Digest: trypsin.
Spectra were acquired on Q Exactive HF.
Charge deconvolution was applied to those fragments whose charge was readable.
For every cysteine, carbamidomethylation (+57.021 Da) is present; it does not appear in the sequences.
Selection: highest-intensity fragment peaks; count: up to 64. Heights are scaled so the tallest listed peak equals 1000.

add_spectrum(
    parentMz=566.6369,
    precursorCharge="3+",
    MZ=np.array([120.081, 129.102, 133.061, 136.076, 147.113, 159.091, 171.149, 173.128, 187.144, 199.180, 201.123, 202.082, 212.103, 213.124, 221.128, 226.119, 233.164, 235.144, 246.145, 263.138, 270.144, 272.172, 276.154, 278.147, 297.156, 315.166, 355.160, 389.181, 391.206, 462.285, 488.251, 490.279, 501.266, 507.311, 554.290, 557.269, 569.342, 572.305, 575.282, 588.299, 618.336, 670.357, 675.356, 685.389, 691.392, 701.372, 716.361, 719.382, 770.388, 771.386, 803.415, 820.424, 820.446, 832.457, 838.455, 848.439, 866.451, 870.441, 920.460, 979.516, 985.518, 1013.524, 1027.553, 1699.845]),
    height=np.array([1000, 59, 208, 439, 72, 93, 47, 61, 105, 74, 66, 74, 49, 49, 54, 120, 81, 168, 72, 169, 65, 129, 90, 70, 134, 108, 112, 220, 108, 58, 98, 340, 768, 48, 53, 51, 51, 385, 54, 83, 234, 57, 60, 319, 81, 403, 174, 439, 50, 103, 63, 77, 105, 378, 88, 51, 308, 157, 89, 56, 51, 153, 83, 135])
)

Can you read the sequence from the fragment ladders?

Precursor record: m/z 566.6369 | charge 3+ | neutral mass 1696.889 Da.

The y ladder begins at 19.018 (water plus a proton) and is read from the C-terminus:
y1 147.113: +128.095 = K
y2 276.154: +129.041 = E
y4 501.266: +225.112 = maybe P + Q; order not shown
y5 572.305: +71.039 = A
y6 685.389: +113.084 = L/I
y7 832.457: +147.068 = F
y8 979.516: +147.059 = F
Whole peptide (MH+) minus the last y ion: 718.38 = residues left unassigned

Take a proton (1.007) as the start and read the b series from the N-terminus:
b? 391.206: +390.199 = residues left unassigned
b? 490.279: +99.073 = V
b? 618.336: +128.057 = Q
b? 719.382: +101.046 = T
b? 866.451: +147.069 = F
b? 1013.524: +147.073 = F

These singly charged ions give only part of the sequence: <gap 390.199>VQTFFLA<gap 225.112>EK. Each L may be isoleucine.

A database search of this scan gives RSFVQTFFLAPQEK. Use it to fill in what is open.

- RSF: calculated 390.202, observed 390.199
- PQ: calculated 225.111, observed 225.112
Total: 1696.894 Da calculated, 1696.889 Da from the precursor.

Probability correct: 99%
Labelled peaks: 120.08 [imm(F)]; 129.10 [y1-H2O]; 147.11 [y1]; 226.12 [int. PQ]; 276.15 [y2]; 278.15 [y5-NH3^2]; 297.16 [int. APQ]; 355.16 [int. PQE]; 391.21 [b3]; 462.29 [a4]; 490.28 [b4]; 501.27 [y4]; 554.29 [y5-H2O]; 572.31 [y5]; 618.34 [b5]; 685.39 [y6]; 691.39 [a6]; 701.37 [b6-H2O]; 719.38 [b6]; 832.46 [y7]; 838.46 [a7]; 848.44 [b7-H2O]; 866.45 [b7]; 979.52 [y8]; 1013.52 [b8]